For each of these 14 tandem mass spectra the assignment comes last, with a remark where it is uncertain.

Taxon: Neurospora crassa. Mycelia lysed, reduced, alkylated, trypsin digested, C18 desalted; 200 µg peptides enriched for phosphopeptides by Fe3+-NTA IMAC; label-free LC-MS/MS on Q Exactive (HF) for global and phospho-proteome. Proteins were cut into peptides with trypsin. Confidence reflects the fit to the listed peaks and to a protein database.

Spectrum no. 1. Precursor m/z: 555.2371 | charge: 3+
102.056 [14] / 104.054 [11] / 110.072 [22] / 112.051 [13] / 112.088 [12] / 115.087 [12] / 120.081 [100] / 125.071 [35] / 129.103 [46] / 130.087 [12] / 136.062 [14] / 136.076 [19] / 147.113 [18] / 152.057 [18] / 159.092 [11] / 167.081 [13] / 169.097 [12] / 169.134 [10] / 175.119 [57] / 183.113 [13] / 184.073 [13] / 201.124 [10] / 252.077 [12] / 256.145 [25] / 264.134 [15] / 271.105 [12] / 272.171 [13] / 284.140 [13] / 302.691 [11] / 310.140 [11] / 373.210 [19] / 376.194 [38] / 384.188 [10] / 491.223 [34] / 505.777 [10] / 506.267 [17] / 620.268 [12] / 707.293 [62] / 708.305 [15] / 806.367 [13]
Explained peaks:
y1: 175.12
y3: 376.19
y4: 491.22
y5: 620.27
y6: 707.29
y7: 806.37
b2-H3PO4: 184.07
b3-H3PO4: 271.11
b4-H3PO4: 384.19
internal SL-H2O: 183.11
internal SL: 201.12
imm(E): 102.06
imm(R-NH3): 112.09
imm(F): 120.08
Likeliest peptide: NS(+79.97)SLASAFVSEDSNR
P(correct): 0.65
Next best: NSSLAS(+79.97)AFVSEDSNR, 0.20; NSS(+79.97)LASAFVSEDSNR, 0.15
Same sequence; the site is what is uncertain.

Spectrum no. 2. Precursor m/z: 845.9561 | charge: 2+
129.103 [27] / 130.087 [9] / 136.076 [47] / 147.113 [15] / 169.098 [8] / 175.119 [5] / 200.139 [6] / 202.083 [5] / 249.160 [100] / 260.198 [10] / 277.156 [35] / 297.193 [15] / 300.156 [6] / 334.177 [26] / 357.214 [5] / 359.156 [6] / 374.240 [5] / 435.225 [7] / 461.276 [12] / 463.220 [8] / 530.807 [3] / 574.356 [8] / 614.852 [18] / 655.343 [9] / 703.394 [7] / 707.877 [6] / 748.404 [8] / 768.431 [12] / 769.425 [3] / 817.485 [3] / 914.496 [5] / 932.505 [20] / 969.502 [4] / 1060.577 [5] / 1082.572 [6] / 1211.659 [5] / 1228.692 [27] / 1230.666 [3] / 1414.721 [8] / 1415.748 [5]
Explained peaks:
y1: 147.11
y2: 260.20
y3: 374.24
y4: 461.28
y5: 574.36
y6: 703.39
y8: 932.51
y9++: 530.81
y11: 1228.69
y11++: 614.85
y13++: 707.88
b2: 277.16
b3: 334.18
b4: 463.22
y1-H2O: 129.10
y1-NH3: 130.09
y3-NH3: 357.21
y8-H2O: 914.50
y11-NH3: 1211.66
a2: 249.16
a4: 435.23
internal PA: 169.10
internal AK: 200.14
internal SN: 202.08
internal PAK: 297.19
internal IGE: 300.16
internal TQE: 359.16
internal PAKTQE: 655.34
imm(Y): 136.08
Likeliest peptide: YIGEPAKTQEISNLK
P(correct): 0.99
Mods: none
Monoisotopic mass: 1689.8938 Da
Error: +2.3 ppm
Backbone bonds with an ion: 11 of 14

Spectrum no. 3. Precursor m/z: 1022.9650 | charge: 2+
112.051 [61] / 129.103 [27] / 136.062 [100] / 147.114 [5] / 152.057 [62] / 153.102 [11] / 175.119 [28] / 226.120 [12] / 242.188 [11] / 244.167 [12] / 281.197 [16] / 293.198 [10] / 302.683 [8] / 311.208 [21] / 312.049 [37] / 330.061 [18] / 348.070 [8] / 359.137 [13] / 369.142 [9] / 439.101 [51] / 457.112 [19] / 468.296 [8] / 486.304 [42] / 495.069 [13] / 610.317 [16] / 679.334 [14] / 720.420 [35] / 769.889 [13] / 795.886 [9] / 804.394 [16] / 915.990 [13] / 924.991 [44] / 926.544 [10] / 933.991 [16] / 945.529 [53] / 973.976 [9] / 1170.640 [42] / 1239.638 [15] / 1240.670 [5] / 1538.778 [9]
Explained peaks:
y1: 175.12
y4: 486.30
y6: 720.42
y8: 945.53
y10: 1170.64
b2: 242.19
y4-H2O: 468.30
y14-H3PO4: 1538.78
y14-H3PO4++: 769.89
b3-H3PO4: 311.21
b6-H3PO4: 610.32
parent-H3PO4++: 973.98
Likeliest peptide: KIS(+79.97)PSDS(+79.97)PQPQPHPTLR
P(correct): 0.95
Mods: phosphorylation on S3 and phosphorylation on S7
Monoisotopic mass: 2043.9180 Da
Error: -1.3 ppm
Backbone bonds with an ion: 6 of 16

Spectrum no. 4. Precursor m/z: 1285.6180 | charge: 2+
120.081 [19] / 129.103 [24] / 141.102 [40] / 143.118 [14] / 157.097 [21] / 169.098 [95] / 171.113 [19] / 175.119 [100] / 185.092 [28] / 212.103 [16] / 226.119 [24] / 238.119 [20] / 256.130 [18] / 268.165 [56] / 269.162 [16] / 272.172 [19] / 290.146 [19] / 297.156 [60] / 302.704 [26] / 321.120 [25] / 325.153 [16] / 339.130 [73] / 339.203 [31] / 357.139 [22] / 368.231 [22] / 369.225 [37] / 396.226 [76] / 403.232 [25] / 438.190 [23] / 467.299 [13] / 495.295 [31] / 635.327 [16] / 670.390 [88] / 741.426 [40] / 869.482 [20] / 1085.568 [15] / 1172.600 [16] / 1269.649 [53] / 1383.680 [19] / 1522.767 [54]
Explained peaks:
y1: 175.12
y2: 272.17
y3: 369.23
y13: 1522.77
y23-NH3++: 1172.60
b4-H3PO4: 357.14
imm(F): 120.08
Likeliest peptide: (+42.01)-S(+79.97)GSTVPAGAVVPEAHTIETFQPPR
P(correct): 0.55

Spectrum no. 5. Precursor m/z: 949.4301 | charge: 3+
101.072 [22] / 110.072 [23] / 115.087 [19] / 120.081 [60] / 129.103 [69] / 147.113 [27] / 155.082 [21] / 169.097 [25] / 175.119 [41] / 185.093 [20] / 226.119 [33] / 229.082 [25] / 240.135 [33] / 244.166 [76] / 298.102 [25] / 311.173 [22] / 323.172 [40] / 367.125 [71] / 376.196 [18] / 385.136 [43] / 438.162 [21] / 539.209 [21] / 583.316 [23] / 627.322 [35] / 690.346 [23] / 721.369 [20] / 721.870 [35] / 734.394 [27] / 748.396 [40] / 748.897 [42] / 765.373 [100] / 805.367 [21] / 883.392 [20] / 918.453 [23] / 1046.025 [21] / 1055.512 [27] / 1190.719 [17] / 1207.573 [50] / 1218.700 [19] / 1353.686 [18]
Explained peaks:
y1: 175.12
y6: 690.35
y7: 805.37
y8: 918.45
y9: 1055.51
y12: 1353.69
y20++: 1046.03
b2: 229.08
b3-H2O: 298.10
b4-H2O: 385.14
internal PAA: 240.14
internal PAAA: 311.17
imm(Q): 101.07
imm(H): 110.07
Likeliest peptide: (+42.01)-ADSSATT(+79.97)PAAAADQLANLHLDEVTGER
P(correct): 0.45
Next best: (+42.01)-ADS(+79.97)SATTPAAAADQLANLHLDEVTGER, 0.30; (+42.01)-ADSS(+79.97)ATTPAAAADQLANLHLDEVTGER, 0.10; (+42.01)-ADSSAT(+79.97)TPAAAADQLANLHLDEVTGER, 0.05
Same sequence; the site is what is uncertain.

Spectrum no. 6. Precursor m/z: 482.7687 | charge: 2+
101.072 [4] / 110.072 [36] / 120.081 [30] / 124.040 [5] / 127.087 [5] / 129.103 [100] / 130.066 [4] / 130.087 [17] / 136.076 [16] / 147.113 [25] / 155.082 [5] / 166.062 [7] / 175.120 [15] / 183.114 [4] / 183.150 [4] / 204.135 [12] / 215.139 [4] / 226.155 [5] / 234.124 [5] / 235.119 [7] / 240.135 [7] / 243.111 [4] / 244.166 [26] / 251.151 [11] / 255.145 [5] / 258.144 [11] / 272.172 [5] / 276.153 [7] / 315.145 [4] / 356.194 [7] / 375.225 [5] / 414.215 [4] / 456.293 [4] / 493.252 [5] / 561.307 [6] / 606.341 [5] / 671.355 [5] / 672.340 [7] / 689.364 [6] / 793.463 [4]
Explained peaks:
y1: 147.11
y2: 276.15
y3: 375.23
y4: 561.31
b5: 689.36
y1-H2O: 129.10
y1-NH3: 130.09
y2-H2O: 258.14
b5-H2O: 671.36
b5-NH3: 672.34
internal QWV: 414.22
imm(Q): 101.07
imm(F): 120.08
Likeliest peptide: FKQWVEK
P(correct): 0.99
Mods: none
Monoisotopic mass: 963.5178 Da
Error: +5.2 ppm
Backbone bonds with an ion: 4 of 6

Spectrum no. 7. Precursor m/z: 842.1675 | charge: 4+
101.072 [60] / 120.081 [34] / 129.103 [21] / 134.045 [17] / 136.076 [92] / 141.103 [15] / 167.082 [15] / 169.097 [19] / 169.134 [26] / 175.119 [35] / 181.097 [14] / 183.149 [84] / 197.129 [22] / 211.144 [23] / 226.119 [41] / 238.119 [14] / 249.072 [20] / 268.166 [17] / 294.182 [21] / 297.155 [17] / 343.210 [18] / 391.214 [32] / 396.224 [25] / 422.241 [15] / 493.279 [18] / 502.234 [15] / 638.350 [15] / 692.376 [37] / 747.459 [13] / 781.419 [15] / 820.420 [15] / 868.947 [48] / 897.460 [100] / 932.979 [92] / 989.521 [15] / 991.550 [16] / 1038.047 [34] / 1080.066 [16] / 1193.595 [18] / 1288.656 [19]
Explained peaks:
y1: 175.12
y3: 343.21
y11++: 638.35
y14++: 820.42
y15++: 868.95
y16++: 897.46
y17++: 932.98
y18++: 989.52
y19++: 1038.05
b2: 169.10
b3: 297.16
b5: 493.28
b7: 692.38
y20-NH3++: 1080.07
y24-H3PO4++: 1288.66
b12-H3PO4: 1193.60
a2: 141.10
internal PV-CO: 169.13
internal PI-CO: 183.15
internal PV: 197.13
internal PI: 211.14
internal PQ: 226.12
internal PVA: 268.17
internal QPVA: 396.22
internal PQPV: 422.24
imm(Q): 101.07
imm(F): 120.08
imm(Y): 136.08
Likeliest peptide: APQPVAQPS(+79.97)AYTPIAGPSYNYFAQAPVRPAR
P(correct): 0.45
Next best: APQPVAQPSAYT(+79.97)PIAGPSYNYFAQAPVRPAR, 0.40
Same sequence; the site is what is uncertain.

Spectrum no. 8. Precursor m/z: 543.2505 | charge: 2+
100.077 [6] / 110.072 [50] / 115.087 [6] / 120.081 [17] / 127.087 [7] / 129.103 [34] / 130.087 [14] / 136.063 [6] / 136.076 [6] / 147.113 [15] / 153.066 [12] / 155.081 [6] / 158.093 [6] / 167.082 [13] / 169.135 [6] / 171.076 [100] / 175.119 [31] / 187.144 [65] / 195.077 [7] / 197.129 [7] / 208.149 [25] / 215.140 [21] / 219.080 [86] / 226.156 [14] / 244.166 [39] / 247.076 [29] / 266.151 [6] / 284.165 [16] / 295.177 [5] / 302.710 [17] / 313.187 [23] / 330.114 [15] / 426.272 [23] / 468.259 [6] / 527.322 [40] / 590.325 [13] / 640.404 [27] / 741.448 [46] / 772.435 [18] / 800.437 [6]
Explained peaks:
y1: 147.11
y2: 244.17
b2: 247.08
y1-H2O: 129.10
y1-NH3: 130.09
y2-H2O: 226.16
y3-H3PO4: 313.19
y4-H3PO4: 426.27
y5-H3PO4: 527.32
y6-H3PO4: 640.40
y7-H3PO4: 741.45
b3-H2O: 330.11
a2: 219.08
internal TL-CO: 187.14
internal TL-H2O: 197.13
internal TL: 215.14
Likeliest peptide: DMTLTIS(+79.97)PK
P(correct): 0.98
Mods: phosphorylation on S7
Monoisotopic mass: 1084.4876 Da
Error: -1.0 ppm
Backbone bonds with an ion: 3 of 8

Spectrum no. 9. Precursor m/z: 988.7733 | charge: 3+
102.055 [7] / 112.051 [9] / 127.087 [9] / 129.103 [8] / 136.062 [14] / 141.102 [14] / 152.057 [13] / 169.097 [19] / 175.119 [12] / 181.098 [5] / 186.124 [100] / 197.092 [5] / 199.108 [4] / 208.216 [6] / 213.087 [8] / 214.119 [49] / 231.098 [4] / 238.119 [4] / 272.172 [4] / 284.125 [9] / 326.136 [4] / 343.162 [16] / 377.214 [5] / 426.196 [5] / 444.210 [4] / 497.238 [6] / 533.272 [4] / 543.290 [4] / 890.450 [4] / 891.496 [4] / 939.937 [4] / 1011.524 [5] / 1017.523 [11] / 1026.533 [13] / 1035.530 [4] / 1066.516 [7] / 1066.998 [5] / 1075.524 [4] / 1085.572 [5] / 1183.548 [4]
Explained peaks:
y1: 175.12
y3: 377.21
y10: 1183.55
b2: 214.12
b3: 343.16
b4: 444.21
y5-H3PO4: 533.27
y10-H3PO4: 1085.57
y10-H3PO4++: 543.29
y20-H3PO4++: 1075.52
b2-NH3: 197.09
b3-NH3: 326.14
b4-H2O: 426.20
b5-H2O: 497.24
a2: 186.12
internal PT-H2O: 181.10
internal PT: 199.11
internal DP: 213.09
internal ET: 231.10
imm(E): 102.06
Likeliest peptide: NVETASDPTIVQQGSSS(+79.97)PELGRSS(+79.97)TTR
P(correct): 0.30
Next best: NVETASDPTIVQQGSSS(+79.97)PELGRS(+79.97)STTR, 0.25; NVETAS(+79.97)DPTIVQQGSSSPELGRSS(+79.97)TTR, 0.05; NVETASDPTIVQQGS(+79.97)SSPELGRSS(+79.97)TTR, 0.05
Same sequence; the site is what is uncertain.

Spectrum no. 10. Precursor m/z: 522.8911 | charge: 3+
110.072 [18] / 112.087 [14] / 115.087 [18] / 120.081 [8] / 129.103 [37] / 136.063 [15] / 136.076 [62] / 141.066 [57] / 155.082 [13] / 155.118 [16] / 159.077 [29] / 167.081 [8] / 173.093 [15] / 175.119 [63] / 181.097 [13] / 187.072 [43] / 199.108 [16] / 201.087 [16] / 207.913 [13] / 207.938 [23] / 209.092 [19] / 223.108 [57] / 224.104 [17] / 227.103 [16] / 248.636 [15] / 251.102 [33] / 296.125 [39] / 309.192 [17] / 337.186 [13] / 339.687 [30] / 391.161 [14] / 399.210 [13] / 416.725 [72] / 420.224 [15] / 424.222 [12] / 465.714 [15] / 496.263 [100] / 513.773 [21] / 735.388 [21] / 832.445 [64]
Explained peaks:
y1: 175.12
y3: 399.21
y4: 496.26
y4++: 248.64
y8++: 465.71
b2: 187.07
y6-H3PO4++: 339.69
y7-H3PO4: 735.39
y8-H3PO4: 832.45
y8-H3PO4++: 416.73
a2: 159.08
internal PG: 155.08
internal AE-CO: 173.09
internal EP-CO: 199.11
internal AE: 201.09
internal EP-H2O: 209.09
internal SY-CO: 223.11
internal EP: 227.10
internal SY: 251.10
imm(H): 110.07
imm(R-NH3): 112.09
imm(Y): 136.08
Likeliest peptide: ADSYAEPGS(+79.97)LPSHR
P(correct): 0.99
Mods: phosphorylation on S9
Monoisotopic mass: 1565.6512 Da
Error: +0.2 ppm
Backbone bonds with an ion: 5 of 13

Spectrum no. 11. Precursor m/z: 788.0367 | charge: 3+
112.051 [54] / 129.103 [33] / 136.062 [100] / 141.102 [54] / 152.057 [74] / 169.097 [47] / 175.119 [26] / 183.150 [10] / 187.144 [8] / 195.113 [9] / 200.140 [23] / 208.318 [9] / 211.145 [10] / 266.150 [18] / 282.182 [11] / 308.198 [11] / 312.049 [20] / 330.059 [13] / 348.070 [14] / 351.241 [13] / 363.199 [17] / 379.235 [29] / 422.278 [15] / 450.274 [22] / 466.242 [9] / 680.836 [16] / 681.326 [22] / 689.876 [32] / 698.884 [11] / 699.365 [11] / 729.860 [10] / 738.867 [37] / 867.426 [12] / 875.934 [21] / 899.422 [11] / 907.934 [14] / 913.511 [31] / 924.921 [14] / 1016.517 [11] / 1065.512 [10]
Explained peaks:
y1: 175.12
y3: 363.20
b2: 169.10
b3: 266.15
b4: 379.24
b5: 450.27
y17-H3PO4++: 907.93
a2: 141.10
a4: 351.24
a5: 422.28
internal PLA: 282.18
internal PPL: 308.20
Likeliest peptide: APPLAPPGSGRPSTRQS(+79.97)M(+15.99)DTSR
P(correct): 0.30
Next best: APPLAPPGSGRPS(+79.97)TRQSM(+15.99)DTSR, 0.25; APPLAPPGS(+79.97)GRPSTRQSM(+15.99)DTSR, 0.15; APPLAPPGSGRPST(+79.97)RQSM(+15.99)DTSR, 0.15
Same sequence; the site is what is uncertain.

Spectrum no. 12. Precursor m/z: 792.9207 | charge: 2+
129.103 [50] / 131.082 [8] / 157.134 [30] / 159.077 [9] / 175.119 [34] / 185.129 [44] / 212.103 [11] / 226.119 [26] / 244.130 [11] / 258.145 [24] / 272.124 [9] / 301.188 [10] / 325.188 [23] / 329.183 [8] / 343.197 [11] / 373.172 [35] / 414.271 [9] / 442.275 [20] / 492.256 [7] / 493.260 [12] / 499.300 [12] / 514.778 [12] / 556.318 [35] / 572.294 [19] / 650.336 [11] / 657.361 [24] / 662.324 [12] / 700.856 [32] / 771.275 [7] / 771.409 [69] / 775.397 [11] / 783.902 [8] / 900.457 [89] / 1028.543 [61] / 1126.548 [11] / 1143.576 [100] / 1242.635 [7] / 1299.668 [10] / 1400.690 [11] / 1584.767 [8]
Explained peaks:
y1: 175.12
y4: 442.28
y5: 499.30
y6: 556.32
y7: 657.36
y8: 771.41
y9: 900.46
y10: 1028.54
y10++: 514.78
y12: 1242.64
y13: 1299.67
y13++: 650.34
y14: 1400.69
y14++: 700.86
b2: 185.13
b4: 343.20
b12: 1143.58
b12++: 572.29
b4-H2O: 325.19
b12-NH3: 1126.55
a2: 157.13
parent-H2O++: 783.90
internal TG-CO: 131.08
internal TG: 159.08
internal GGP: 212.10
internal DK: 244.13
internal KE: 258.15
internal GVD: 272.12
internal ATGV: 329.18
internal DKE: 373.17
Likeliest peptide: LATGVDKENTGGPGIR
P(correct): 0.99
Mods: none
Monoisotopic mass: 1583.8267 Da
Error: +0.1 ppm
Backbone bonds with an ion: 11 of 15

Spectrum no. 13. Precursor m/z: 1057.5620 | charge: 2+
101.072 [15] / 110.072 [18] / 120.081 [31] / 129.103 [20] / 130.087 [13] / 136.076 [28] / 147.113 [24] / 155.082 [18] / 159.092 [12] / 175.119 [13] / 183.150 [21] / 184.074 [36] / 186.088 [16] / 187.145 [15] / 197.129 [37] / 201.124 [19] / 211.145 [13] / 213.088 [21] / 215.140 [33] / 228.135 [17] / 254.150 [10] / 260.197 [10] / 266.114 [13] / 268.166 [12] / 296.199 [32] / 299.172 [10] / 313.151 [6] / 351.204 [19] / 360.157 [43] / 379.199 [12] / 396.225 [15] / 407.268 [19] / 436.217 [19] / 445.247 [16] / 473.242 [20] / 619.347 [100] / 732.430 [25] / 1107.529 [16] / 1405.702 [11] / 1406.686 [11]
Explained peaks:
y1: 147.11
y2: 260.20
y3: 407.27
y5: 619.35
y6: 732.43
y9: 1107.53
y12: 1405.70
b2: 215.14
y1-H2O: 129.10
y1-NH3: 130.09
b2-H2O: 197.13
b3-H2O: 296.20
a2: 187.15
internal GP: 155.08
internal PL-CO: 183.15
internal QG: 186.09
internal TV: 201.12
internal PL: 211.15
internal PD: 213.09
internal VQ: 228.14
internal GPL: 268.17
internal LGQ: 299.17
internal MDI: 360.16
internal QGPL: 396.23
internal IPDF: 473.24
imm(Q): 101.07
imm(F): 120.08
Likeliest peptide: ITVQGPLGQLEMDIPDFIK
P(correct): 0.90
Mods: none
Monoisotopic mass: 2113.1129 Da
Error: -1.6 ppm
Backbone bonds with an ion: 8 of 18

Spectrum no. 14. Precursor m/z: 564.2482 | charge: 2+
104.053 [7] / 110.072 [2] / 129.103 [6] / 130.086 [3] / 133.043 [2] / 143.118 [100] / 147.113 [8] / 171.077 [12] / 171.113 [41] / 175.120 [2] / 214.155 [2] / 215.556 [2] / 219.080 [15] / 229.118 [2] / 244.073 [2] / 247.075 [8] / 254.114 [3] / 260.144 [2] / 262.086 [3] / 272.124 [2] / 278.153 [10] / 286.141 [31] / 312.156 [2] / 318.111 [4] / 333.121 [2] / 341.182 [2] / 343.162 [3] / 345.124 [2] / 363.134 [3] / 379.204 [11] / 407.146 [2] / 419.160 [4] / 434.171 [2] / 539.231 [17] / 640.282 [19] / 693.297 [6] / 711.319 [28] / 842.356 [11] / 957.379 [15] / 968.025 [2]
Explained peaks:
y1: 147.11
y2: 278.15
y3: 379.20
y4: 539.23
y5: 640.28
y6: 711.32
y7: 842.36
y8: 957.38
b2: 171.11
b3: 286.14
y1-H2O: 129.10
y1-NH3: 130.09
y2-H2O: 260.14
y6-H2O: 693.30
a2: 143.12
internal DM-CO: 219.08
internal LD: 229.12
internal TC(+57.02)-H2O: 244.07
internal DM: 247.08
internal TC(+57.02): 262.09
internal DMA: 318.11
internal ATC(+57.02): 333.12
internal TC(+57.02)T-H2O: 345.12
internal TC(+57.02)T: 363.13
internal DMAT: 419.16
internal ATC(+57.02)T: 434.17
imm(M): 104.05
imm(C(cam)): 133.04
Likeliest peptide: GLDMATC(+57.02)TMK
P(correct): 0.99
Mods: carbamidomethylation on C7
Monoisotopic mass: 1126.4821 Da
Error: -0.2 ppm
Backbone bonds with an ion: 8 of 9